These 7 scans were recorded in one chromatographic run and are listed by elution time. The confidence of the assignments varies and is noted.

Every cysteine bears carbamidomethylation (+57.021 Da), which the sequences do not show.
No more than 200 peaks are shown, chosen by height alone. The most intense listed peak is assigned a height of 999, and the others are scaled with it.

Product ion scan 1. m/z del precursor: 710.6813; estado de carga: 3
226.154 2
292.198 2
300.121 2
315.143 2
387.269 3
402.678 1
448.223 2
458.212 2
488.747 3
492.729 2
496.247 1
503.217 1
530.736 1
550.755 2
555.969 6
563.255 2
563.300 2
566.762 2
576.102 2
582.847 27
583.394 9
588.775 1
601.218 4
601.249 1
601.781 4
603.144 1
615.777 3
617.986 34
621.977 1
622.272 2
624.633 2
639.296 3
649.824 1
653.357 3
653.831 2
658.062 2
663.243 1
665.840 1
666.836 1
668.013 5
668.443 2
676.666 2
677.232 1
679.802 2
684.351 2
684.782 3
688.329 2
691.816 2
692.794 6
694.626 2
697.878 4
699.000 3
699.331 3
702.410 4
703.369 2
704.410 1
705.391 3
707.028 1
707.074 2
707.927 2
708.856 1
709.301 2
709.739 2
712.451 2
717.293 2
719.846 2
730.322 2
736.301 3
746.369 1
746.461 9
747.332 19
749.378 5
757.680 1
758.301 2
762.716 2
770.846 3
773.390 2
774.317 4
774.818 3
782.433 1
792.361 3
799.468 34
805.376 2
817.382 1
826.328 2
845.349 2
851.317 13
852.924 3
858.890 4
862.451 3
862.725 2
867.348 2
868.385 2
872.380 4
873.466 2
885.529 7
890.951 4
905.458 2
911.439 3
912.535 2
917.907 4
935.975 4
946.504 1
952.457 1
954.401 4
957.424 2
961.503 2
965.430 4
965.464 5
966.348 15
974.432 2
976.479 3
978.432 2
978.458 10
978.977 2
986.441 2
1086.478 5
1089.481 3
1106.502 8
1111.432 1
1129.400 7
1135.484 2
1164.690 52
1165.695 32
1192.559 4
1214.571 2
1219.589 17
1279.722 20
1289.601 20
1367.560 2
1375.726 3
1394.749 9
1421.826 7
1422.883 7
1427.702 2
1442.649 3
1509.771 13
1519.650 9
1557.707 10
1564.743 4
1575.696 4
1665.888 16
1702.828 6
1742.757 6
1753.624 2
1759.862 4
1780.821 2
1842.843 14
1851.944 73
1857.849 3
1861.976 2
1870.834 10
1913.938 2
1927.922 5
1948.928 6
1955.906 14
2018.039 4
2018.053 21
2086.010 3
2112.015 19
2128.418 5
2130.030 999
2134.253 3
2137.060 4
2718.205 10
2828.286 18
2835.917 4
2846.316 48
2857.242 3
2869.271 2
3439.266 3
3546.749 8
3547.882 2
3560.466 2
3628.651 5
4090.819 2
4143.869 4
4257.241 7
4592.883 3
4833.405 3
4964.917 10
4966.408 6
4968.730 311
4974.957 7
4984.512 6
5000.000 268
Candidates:
#1 YDADRDDDYVRYPVVIR (very likely, 90%)
PTMs: none; Formula: C94H140N26O31
Fragment assignments: y_3 +VIR 387.269; y_5 +PV 583.394; y_5(2+) 292.198; y_6 +Y 746.461; y_9 +YVR 1164.690; y_9(2+) 582.847; y_10 +D 1279.722; y_11 +D 1394.749; y_11(2+) 697.878; y_12 +D 1509.771; y_13 +R 1665.888; y_14(2+) +D 890.951; y_15 +A 1851.944; y_15(3+) 617.986; b_6 736.301; b_7 +D 851.317; b_8 +D 966.348; b_9 +Y 1129.400; b_11(2+) +VR 692.794; b_12(2+) +Y 774.317; b_14(2+) +PV 872.380; b_15 +V 1842.843; b_16 +I 1955.906; b_16(2+) 978.458; y_7-NH3 885.529; b_11-NH3 1367.560; a_16 1927.922; precursor 2130.030; b_12(2+) iso1 774.818; y_9 iso1 1165.695

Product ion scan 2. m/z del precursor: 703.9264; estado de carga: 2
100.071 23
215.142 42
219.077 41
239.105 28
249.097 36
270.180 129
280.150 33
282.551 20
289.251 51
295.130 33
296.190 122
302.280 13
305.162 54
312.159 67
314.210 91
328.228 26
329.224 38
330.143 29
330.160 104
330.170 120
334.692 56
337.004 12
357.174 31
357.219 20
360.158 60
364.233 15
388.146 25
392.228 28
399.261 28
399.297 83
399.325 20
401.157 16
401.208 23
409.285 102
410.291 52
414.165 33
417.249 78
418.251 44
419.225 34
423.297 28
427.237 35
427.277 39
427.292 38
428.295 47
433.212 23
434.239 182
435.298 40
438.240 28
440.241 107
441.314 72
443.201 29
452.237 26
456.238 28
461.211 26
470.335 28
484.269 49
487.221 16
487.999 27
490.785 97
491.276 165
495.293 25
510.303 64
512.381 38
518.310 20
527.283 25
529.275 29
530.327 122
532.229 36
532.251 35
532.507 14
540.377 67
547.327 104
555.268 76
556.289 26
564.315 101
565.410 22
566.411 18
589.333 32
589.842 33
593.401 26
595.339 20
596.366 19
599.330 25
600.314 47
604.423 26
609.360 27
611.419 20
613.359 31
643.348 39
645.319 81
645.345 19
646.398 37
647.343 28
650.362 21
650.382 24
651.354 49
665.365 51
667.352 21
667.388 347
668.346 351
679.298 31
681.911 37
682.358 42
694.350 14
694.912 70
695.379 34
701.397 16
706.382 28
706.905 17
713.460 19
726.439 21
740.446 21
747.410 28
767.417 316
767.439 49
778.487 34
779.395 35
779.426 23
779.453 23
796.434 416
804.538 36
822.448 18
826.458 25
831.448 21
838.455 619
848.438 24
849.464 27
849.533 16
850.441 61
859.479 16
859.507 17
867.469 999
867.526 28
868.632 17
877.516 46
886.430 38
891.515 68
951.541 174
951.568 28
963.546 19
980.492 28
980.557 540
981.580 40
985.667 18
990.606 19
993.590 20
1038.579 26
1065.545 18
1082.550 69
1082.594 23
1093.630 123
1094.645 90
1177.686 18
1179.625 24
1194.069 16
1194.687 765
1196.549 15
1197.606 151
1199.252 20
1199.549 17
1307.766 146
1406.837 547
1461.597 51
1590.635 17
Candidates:
#1 VITLLAEHILER (near certain, 99%)
PTMs: none; Formula: C64H111N17O18
Fragment assignments: y_3 +LER 417.249; y_4 +I 530.327; y_5 +H 667.388; y_6 +E 796.434; y_7 +A 867.469; y_7(2+) 434.239; y_8 +L 980.557; y_8(2+) 490.785; y_9 +L 1093.630; y_9(2+) 547.327; y_10 +T 1194.687; y_11 +I 1307.766; b_3 +VIT 314.210; b_4 +L 427.292; b_5 +L 540.377; b_6 +A 611.419; b_7 +E 740.446; b_8 +H 877.516; b_9 +I 990.606; y_5-NH3 650.362; y_6-NH3 779.395; y_7-H2O 849.464; y_7-NH3 850.441; y_8-NH3 963.546; y_10-NH3(2+) 589.333; b_4-H2O 409.285; b_6-H2O 593.401; b_8-H2O 859.507; a_4 399.297; a_5 512.381; precursor-H2O(2+) 694.912; precursor 1406.837; internal HIL 364.233; internal TLLA 399.261; b_4-H2O iso1 410.291; y_3 iso1 418.251

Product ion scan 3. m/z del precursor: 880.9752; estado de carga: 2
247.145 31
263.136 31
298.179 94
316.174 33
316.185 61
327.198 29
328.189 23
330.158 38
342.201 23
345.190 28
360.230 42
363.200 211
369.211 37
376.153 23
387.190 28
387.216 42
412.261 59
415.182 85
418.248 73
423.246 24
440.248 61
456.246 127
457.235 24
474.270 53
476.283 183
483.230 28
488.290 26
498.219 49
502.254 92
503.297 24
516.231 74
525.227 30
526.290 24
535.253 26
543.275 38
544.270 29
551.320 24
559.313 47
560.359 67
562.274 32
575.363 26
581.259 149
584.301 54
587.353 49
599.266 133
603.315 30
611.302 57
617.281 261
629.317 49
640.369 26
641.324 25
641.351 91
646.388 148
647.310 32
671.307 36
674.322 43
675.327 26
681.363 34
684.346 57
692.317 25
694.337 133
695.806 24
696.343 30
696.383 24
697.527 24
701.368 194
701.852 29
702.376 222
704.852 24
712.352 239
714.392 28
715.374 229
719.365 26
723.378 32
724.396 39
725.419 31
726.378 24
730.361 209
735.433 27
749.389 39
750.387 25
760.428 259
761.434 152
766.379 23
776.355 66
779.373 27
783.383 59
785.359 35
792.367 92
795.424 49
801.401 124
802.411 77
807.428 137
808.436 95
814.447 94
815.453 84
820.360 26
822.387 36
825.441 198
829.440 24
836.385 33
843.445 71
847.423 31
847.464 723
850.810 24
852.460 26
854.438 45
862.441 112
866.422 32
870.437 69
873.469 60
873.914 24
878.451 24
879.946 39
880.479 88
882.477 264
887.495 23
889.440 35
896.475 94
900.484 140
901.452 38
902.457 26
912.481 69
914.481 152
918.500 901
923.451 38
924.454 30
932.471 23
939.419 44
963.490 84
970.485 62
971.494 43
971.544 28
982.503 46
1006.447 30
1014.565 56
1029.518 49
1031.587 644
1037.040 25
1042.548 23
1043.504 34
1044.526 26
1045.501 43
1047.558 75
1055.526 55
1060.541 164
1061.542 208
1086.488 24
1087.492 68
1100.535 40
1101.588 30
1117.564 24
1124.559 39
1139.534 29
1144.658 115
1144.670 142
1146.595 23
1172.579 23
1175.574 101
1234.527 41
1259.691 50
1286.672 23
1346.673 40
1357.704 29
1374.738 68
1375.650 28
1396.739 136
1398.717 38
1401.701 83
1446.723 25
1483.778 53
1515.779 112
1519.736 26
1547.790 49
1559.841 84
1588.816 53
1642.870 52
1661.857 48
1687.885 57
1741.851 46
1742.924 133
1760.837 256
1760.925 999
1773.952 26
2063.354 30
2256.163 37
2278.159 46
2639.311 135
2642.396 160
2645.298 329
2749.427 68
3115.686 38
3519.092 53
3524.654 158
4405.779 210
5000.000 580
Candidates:
#1 TTLADDLLASNGIISTR (near certain, 99%)
PTMs: none; Formula: C74H129N21O28
Fragment assignments: y_3 +STR 363.200; y_4 +I 476.283; y_6 +GI 646.388; y_7 +N 760.428; y_8 +S 847.464; y_9 +A 918.500; y_10 +L 1031.587; y_11 +L 1144.670; y_12 +D 1259.691; y_13 +D 1374.738; y_14(2+) +A 723.378; b_3 +TTL 316.185; b_5 +AD 502.254; b_6 +D 617.281; b_7 +L 730.361; b_8 +L 843.445; b_9 +A 914.481; b_12 +SNG 1172.579; y_3-H2O 345.190; y_9-H2O 900.484; y_10-NH3 1014.565; y_13-NH3 1357.704; y_16-NH3 1642.870; b_3-H2O 298.179; b_4-H2O 369.211; b_6-H2O 599.266; b_7-H2O 712.352; b_8-H2O 825.441; b_9-H2O 896.475; a_8 815.453; internal DLL 342.201; internal LADD 415.182; y_7 iso1 761.434

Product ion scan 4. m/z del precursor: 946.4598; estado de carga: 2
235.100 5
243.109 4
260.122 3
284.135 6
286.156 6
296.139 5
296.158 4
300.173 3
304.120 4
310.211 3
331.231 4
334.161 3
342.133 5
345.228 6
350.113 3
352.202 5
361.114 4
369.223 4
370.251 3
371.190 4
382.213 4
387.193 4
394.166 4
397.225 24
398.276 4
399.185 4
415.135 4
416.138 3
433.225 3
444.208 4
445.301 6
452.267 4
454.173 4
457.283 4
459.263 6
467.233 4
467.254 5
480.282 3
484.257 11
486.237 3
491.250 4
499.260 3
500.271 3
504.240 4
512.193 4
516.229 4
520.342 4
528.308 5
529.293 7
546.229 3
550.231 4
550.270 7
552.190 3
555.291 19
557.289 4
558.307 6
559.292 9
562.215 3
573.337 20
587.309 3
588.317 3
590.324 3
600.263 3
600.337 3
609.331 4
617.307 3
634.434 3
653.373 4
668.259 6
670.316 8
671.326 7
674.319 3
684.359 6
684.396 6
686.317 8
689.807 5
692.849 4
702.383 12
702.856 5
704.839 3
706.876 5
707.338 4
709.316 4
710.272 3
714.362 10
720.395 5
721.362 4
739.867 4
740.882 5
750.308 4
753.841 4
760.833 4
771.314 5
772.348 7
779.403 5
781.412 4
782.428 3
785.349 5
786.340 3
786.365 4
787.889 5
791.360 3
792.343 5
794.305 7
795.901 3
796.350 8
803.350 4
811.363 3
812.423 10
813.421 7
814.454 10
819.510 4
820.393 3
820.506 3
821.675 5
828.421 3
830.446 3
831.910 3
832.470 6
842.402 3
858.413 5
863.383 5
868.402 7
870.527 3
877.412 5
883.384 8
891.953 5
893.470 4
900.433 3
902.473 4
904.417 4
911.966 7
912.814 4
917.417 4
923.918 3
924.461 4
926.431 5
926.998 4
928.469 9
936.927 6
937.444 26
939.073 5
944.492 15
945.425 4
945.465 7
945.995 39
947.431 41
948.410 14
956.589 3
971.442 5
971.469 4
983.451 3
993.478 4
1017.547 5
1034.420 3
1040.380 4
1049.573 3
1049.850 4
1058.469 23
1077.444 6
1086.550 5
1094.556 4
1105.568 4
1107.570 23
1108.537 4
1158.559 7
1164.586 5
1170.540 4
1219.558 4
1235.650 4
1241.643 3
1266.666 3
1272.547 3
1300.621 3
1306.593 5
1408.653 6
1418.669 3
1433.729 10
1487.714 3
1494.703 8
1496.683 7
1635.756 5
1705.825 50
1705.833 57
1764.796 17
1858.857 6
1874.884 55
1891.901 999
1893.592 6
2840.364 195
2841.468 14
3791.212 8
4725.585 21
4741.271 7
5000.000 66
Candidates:
#1 WPISADDYELEEVIGR (very likely, 90%)
PTMs: none; Formula: C85H126N20O29
Fragment assignments: y_3 +IGR 345.228; y_5 +EV 573.337; y_6 +E 702.383; y_8 +EL 944.492; y_9 +Y 1107.570; y_12 +ADD 1408.653; y_12(2+) 704.839; y_15 +PIS 1705.825; b_2 +WP 284.135; b_3 +I 397.225; b_4 +S 484.257; b_5 +A 555.291; b_6 +D 670.316; b_7 +D 785.349; b_8 +Y 948.410; b_9 +E 1077.444; y_6-H2O 684.359; y_14-H2O(2+) 795.901; a_3 369.223; precursor-H2O(2+) 937.444; precursor 1891.901

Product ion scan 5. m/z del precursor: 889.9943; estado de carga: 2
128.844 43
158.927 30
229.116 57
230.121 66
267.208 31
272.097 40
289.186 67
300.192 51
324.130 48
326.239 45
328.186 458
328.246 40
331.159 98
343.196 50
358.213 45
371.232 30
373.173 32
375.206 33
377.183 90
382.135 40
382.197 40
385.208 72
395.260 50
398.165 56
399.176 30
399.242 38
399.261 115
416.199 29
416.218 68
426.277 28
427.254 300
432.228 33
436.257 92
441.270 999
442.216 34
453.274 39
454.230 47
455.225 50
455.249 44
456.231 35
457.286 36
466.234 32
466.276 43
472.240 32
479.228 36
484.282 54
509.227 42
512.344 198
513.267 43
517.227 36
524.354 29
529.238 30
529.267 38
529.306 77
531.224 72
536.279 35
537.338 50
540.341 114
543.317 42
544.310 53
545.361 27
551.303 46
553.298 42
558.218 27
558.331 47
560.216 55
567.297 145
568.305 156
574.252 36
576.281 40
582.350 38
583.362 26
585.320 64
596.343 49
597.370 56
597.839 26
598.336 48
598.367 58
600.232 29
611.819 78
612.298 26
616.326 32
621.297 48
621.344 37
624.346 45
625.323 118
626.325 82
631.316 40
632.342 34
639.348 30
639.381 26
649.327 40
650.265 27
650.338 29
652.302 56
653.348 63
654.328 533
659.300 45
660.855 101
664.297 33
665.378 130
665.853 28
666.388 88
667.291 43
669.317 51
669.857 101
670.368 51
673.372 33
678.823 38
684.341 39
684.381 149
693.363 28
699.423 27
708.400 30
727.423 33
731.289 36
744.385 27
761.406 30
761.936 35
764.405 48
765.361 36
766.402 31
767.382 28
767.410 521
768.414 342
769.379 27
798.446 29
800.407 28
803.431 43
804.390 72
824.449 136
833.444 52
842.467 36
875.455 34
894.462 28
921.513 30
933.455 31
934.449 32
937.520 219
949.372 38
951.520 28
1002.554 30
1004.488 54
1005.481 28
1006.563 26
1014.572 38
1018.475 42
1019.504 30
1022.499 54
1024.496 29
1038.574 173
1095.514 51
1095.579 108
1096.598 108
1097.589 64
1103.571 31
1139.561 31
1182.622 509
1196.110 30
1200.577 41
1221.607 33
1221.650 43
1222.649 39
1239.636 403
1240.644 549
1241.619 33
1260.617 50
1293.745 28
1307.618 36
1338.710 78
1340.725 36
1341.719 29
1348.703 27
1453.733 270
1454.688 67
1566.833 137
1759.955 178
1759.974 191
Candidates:
#1 IVLDVGSGTGILSMFAAK (near certain, 99%)
PTMs: none; Formula: C80H135N19O24S
Fragment assignments: y_3 +AAK 289.186; y_4 +F 436.257; y_5 +M 567.297; y_6 +S 654.328; y_7 +L 767.410; y_9 +GI 937.520; y_10 +T 1038.574; y_11 +G 1095.579; y_12 +S 1182.622; y_13 +G 1239.636; y_14 +V 1338.710; y_14(2+) 669.857; y_15 +D 1453.733; y_16 +L 1566.833; y_17(2+) +V 833.444; b_3 +IVL 326.239; b_4 +D 441.270; b_5 +V 540.341; b_6 +G 597.370; b_7 +S 684.381; b_9 +GT 842.467; y_13-H2O 1221.650; y_13-NH3(2+) 611.819; y_14-H2O(2+) 660.855; b_9-H2O 824.449; a_5 512.344; internal VLD 328.186; internal LDVG 385.208; internal VLDV 427.254; internal LSMF 479.228; y_7 iso1 768.414; y_13-H2O iso1 1222.649; y_13 iso1 1240.644

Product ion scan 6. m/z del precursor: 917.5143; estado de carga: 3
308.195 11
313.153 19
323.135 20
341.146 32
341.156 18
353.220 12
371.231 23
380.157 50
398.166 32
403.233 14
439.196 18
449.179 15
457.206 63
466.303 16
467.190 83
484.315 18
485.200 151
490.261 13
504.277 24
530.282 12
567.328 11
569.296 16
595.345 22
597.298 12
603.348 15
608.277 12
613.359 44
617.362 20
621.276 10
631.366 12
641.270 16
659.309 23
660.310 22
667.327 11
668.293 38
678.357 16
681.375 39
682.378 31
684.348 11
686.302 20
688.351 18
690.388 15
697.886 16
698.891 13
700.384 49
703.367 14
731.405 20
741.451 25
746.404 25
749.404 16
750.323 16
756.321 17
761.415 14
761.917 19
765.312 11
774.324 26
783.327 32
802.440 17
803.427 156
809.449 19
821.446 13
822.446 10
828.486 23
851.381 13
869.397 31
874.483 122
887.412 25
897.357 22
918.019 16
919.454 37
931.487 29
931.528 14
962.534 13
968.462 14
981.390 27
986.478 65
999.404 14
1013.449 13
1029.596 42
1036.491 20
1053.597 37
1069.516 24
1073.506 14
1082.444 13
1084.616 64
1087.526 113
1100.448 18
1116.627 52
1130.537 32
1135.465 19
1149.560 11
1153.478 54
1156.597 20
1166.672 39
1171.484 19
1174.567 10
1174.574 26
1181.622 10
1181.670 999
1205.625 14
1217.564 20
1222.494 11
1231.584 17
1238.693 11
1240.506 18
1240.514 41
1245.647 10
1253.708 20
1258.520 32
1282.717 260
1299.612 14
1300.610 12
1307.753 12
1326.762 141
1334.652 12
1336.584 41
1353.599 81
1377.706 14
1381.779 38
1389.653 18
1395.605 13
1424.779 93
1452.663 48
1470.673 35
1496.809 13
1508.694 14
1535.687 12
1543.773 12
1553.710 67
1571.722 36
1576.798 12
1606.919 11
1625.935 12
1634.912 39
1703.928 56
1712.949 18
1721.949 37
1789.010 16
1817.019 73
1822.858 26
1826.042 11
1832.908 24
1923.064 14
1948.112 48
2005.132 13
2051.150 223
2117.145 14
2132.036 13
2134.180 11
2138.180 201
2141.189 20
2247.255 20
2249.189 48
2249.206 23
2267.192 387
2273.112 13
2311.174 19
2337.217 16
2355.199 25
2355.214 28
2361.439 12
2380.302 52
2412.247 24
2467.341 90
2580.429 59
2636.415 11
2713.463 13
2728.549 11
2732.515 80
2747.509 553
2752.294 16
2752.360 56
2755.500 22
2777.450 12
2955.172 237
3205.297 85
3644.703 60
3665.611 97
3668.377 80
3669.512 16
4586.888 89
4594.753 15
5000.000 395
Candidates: no reliable match

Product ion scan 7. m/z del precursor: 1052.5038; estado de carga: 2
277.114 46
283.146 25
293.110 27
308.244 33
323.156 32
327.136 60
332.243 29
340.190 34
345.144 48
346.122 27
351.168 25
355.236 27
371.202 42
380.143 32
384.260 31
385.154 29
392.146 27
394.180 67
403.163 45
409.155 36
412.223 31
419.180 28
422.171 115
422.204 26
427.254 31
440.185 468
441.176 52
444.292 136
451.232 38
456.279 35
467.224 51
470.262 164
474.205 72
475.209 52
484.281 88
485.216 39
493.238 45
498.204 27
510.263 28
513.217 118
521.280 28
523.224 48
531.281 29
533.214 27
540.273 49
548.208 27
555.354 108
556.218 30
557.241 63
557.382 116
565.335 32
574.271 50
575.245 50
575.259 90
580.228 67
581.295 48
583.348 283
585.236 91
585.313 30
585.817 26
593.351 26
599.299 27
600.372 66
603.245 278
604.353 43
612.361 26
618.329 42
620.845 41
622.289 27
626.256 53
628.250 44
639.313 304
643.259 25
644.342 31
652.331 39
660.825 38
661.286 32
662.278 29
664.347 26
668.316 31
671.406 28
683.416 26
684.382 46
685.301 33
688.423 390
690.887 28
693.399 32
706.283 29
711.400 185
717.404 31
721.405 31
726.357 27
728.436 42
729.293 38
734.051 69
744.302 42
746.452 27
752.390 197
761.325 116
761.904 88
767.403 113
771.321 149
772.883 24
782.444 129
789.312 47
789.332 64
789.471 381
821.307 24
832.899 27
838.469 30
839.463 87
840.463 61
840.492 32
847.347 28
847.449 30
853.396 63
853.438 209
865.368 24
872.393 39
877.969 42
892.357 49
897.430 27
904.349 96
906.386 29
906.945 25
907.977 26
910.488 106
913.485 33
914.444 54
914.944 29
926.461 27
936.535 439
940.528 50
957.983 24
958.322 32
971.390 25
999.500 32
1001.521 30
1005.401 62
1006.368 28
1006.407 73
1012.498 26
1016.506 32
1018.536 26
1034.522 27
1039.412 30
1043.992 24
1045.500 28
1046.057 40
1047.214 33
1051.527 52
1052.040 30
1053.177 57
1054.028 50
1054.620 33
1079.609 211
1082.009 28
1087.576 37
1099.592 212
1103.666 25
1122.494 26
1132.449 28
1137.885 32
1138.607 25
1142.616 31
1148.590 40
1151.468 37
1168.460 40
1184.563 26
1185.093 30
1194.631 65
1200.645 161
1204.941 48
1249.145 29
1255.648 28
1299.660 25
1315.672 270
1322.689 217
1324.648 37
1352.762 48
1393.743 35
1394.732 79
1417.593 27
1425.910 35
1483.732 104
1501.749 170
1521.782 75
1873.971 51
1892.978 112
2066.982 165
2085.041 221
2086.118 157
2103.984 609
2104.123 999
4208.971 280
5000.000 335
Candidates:
#1 EFYYWDTYFTMLGLVR (near certain, 99%)
PTMs: none; Formula: C103H138N20O26S
Fragment assignments: y_4 444.292; y_5 +L 557.382; y_6 +M 688.423; y_7 +T 789.471; y_8 +F 936.535; y_9 +Y 1099.592; y_10 +T 1200.645; y_11 +D 1315.672; y_12 +W 1501.749; y_13(2+) +Y 832.899; y_14(2+) +Y 914.444; b_2 +EF 277.114; b_3 +Y 440.185; b_4 +Y 603.245; b_5 +W 789.332; b_6 +D 904.349; b_7 +T 1005.401; b_8 +Y 1168.460; y_12-H2O 1483.732; b_3-H2O 422.171; b_4-H2O 585.236; b_5-H2O 771.321; a_5 761.325; precursor-NH3(2+) 1043.992; precursor 2103.984; internal DTY 380.143; internal WDT-H2O 385.154; internal WDT 403.163; internal FYY 474.205; internal YYW 513.217; y_14(2+) iso1 914.944; b_7 iso1 1006.407

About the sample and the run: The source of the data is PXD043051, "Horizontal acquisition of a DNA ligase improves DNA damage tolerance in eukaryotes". The sample was prepared from Adineta vaga. Bdelloid rotifer Adineta vaga was exposed to X-ray radiation and its soluble proteome was compared with non-irradiated animals at several times after irradiation. The aim was to find proteins induced by ionizing radiation, such as a horizontally acquired DNA ligase. The sample: material: whole animal soluble protein extract. Digestion of the proteins employed trypsin. Spectrometer: timsTOF Pro.